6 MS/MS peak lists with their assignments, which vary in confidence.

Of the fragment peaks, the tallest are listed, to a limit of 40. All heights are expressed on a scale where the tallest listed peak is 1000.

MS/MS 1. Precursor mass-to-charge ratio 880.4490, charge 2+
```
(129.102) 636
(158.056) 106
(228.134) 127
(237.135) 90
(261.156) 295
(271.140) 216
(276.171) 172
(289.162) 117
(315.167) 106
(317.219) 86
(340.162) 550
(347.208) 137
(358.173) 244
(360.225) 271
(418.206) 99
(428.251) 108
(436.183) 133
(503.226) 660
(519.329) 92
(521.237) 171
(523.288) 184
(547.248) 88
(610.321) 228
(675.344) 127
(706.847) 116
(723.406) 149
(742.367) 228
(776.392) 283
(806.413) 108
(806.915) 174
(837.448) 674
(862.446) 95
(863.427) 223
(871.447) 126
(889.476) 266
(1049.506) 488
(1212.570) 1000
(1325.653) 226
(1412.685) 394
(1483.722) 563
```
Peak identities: y3 +GGR (289.162); y4 +E (418.206); y5 +E (547.248); y6 +K (675.344); y7 +T (776.392); y8 +L (889.476); y9 +C[+57.0215] (1049.506); y10 +Y (1212.570); y11 +I (1325.653); y12 +S (1412.685); y12 2+ (706.847); y13 +A (1483.722); y13 2+ (742.367); y14 2+ +K (806.413); b2 +FK (276.171); b3 +A (347.208); y14 2+ isotope (806.915)
Peptide candidates: {"FKASIYC[+57.0215]LTKEEGGR picked at isotope +1": 0.99}
Bond coverage: 12 of 14 | Residues the ladder does not order: G13-R15

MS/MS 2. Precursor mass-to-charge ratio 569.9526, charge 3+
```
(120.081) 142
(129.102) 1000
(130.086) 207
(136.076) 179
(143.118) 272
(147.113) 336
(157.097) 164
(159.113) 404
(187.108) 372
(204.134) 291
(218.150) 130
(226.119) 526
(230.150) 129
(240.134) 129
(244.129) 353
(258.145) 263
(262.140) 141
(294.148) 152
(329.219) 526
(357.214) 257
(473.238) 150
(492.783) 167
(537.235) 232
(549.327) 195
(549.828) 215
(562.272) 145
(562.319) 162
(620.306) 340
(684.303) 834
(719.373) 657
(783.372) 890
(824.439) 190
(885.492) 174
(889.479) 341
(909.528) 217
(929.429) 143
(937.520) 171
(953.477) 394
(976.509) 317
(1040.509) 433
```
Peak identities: none made
Peptide candidates: unassigned

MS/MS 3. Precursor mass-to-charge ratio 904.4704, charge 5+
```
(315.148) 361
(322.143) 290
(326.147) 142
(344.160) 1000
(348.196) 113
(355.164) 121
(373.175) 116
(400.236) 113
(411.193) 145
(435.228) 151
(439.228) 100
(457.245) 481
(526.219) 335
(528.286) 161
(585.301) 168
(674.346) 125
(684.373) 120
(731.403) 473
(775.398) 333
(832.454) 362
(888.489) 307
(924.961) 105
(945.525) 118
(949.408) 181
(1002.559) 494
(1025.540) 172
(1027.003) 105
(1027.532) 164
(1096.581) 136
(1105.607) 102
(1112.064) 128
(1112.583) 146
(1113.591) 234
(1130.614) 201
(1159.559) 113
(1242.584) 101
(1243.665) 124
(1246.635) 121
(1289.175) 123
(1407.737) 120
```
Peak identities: none made
Peptide candidates: no reliable match

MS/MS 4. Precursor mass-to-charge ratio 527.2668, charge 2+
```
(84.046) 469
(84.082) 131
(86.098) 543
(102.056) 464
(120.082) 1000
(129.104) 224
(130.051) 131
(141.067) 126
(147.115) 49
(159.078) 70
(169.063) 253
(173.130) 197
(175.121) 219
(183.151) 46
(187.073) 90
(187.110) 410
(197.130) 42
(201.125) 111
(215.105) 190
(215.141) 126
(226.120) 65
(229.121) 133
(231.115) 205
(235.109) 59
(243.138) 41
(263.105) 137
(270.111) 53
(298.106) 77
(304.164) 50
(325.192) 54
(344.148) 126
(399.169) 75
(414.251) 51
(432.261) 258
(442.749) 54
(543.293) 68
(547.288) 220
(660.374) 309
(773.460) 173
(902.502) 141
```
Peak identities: y1 +K (147.115); y3 +ER (432.261); y4 +D (547.288); y5 +L (660.374); b1 +[+42.0106]-S (130.051); y1-H2O (129.104); y3-H2O (414.251); a1 (102.056); imm(E-H2O) (84.046); imm(K-NH3) (84.082); imm(L/I) (86.098)
Peptide candidates: {"[+42.0106]-STYLDERK": 0.99}
Mass error: +4.9 ppm | Bond coverage: 5 of 7 | Residues the ladder does not order: T2-Y3, E6-R7

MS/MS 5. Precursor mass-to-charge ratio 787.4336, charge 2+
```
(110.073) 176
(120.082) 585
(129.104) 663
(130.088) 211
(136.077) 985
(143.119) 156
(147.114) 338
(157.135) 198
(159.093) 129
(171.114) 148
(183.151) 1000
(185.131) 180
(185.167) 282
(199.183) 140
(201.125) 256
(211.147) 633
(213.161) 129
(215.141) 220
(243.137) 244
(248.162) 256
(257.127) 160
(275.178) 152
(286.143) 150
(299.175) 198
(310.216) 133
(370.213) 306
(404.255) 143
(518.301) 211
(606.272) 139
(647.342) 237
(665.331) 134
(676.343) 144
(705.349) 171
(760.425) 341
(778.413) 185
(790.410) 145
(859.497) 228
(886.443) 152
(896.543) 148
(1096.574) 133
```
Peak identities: none made
Peptide candidates: no peptide assigned

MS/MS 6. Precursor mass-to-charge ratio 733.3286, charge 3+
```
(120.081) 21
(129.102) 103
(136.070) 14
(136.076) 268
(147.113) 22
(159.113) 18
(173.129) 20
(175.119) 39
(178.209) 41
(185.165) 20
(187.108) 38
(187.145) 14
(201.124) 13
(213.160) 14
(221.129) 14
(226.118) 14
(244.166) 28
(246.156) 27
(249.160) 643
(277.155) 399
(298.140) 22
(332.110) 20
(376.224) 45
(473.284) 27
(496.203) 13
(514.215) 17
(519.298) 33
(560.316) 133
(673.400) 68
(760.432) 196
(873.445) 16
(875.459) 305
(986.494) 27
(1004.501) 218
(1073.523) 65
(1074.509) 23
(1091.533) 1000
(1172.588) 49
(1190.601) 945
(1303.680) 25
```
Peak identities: y1 +R (175.119); y2 +A (246.156); y4 +NI (473.284); y5 +S (560.316); y6 +L (673.400); y7 +S (760.432); y8 +D (875.459); y9 +E (1004.501); y10 +S (1091.533); y11 +V (1190.601); y12 +I (1303.680); y9-H2O (986.494); y10-H2O (1073.523); y10-NH3 (1074.509); y11-H2O (1172.588); internal VS-CO (159.113); internal SL-CO (173.129); internal IV-CO (185.165); internal VS (187.108); internal SL (201.124); internal IV (213.160); internal SED (332.110); imm(Y) (136.076)
Peptide candidates: {"[+42.0106]-S[+79.9663]KARSY[+79.9663]IVSEDSLSNIAR": 0.45, "[+42.0106]-S[+79.9663]KARS[+79.9663]YIVSEDSLSNIAR": 0.25, "[+42.0106]-SKARS[+79.9663]Y[+79.9663]IVSEDSLSNIAR": 0.15}
Same sequence; the site is what is uncertain.

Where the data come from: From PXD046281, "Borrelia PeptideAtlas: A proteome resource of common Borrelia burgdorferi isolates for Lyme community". Sample from Borreliella burgdorferi. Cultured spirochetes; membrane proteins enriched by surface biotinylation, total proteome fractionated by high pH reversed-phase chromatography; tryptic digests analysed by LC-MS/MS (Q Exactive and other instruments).